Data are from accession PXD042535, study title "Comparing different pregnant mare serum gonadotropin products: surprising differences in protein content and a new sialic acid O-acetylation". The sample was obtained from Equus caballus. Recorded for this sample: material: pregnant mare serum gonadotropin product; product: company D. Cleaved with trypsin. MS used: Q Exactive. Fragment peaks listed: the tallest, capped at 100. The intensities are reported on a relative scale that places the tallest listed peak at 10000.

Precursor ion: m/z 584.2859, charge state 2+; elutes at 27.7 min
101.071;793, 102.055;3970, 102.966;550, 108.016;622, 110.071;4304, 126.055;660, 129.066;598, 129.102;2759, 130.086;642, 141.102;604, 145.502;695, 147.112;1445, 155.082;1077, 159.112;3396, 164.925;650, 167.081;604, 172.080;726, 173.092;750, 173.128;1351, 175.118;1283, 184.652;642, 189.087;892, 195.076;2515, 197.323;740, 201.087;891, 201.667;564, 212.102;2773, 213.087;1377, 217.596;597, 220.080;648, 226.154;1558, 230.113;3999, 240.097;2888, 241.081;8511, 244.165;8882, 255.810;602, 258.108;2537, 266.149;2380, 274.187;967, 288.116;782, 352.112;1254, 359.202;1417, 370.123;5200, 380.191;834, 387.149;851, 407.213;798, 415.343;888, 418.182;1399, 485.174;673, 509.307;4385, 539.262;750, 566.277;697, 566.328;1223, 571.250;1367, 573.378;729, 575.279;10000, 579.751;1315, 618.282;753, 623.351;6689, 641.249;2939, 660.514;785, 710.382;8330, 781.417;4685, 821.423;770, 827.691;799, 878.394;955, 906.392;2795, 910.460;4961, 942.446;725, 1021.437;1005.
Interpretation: QEEASGGPPAPK (99%)
PTMs: none
Theoretical neutral mass: 1166.5568 Da
Mass error: +0.4 ppm
Matched intensity: 69%
Protein match: Vasodilator-stimulated phosphoprotein (VASP, F6VZY5)
Residues: 246-257
Taxon: Equus caballus
Stretches of unproven order: Q1-E2, P8-A10
Fragment matches: 147.11 [y1] | 244.17 [y2] | 509.31 [y5] | 566.33 [y6] | 623.35 [y7] | 710.38 [y8] | 781.42 [y9] | 910.46 [y10] | 258.11 [b2] | 387.15 [b3] | 129.10 [y1-H2O] | 130.09 [y1-NH3] | 226.15 [y2-H2O] | 240.10 [b2-H2O] | 241.08 [b2-NH3] | 370.12 [b3-NH3] | 641.25 [b7-H2O] | 906.39 [b10-H2O] | 101.07 [a1] | 230.11 [a2] | 575.28 [prec-H2O++] | 155.08 [internal GP] | 173.09 [internal EA-CO] | 201.09 [internal EA] | 212.10 [internal GGP] | 266.15 [internal PPA] | 102.06 [immonium E]